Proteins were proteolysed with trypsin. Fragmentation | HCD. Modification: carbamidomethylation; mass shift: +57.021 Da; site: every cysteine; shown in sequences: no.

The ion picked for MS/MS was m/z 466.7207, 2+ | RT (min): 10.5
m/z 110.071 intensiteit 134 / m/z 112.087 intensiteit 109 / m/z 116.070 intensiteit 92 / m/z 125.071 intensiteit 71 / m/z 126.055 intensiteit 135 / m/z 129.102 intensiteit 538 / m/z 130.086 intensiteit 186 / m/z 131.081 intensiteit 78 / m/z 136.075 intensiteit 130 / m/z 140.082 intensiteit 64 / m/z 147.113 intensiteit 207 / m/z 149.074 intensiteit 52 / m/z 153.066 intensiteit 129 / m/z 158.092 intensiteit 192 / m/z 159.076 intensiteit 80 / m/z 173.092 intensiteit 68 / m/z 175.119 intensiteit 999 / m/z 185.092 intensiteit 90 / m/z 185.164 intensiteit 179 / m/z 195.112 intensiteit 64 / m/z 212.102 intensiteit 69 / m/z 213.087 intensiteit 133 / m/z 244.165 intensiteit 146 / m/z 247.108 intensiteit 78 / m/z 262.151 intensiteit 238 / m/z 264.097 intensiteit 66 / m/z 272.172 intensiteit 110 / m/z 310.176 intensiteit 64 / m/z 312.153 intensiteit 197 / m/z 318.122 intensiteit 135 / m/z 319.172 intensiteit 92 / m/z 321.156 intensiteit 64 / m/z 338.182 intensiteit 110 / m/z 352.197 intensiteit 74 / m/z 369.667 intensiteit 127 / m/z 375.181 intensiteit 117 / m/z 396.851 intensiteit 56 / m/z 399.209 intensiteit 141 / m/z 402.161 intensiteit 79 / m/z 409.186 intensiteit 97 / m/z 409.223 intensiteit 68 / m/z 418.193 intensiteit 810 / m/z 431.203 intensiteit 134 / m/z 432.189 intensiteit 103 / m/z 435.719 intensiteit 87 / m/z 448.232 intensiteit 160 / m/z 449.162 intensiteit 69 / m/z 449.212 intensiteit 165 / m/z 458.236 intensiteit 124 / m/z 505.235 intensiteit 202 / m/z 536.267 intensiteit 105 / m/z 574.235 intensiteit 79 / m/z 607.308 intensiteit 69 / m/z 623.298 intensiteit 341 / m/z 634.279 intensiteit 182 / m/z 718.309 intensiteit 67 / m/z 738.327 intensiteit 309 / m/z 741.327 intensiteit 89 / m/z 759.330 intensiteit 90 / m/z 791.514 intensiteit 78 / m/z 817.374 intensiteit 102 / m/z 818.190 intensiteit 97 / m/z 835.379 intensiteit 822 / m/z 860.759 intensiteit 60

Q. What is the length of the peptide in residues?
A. The peptide is 8 residues long.

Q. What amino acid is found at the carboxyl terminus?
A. R (arginine).

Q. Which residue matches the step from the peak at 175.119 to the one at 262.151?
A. Gap 87.032: serine (S), residue mass 87.032.

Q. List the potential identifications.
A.
* PPDSHHSR [0.99]

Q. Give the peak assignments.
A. 110.071 imm(H); 112.087 imm(R-NH3); 158.092 y1-NH3; 175.119 y1; 185.092 int(PD-CO); 195.112 b2; 213.087 int(PD); 262.151 y2; 312.153 y5(2+); 369.667 y6(2+); 399.209 y3; 409.186 y7-H2O(2+); 418.193 y7(2+); 536.267 y4; 574.235 int(PDSHH); 623.298 y5; 738.327 y6; 817.374 y7-H2O; 835.379 y7

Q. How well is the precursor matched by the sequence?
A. A theoretical m/z of 466.7203 puts the error at +0.9 ppm.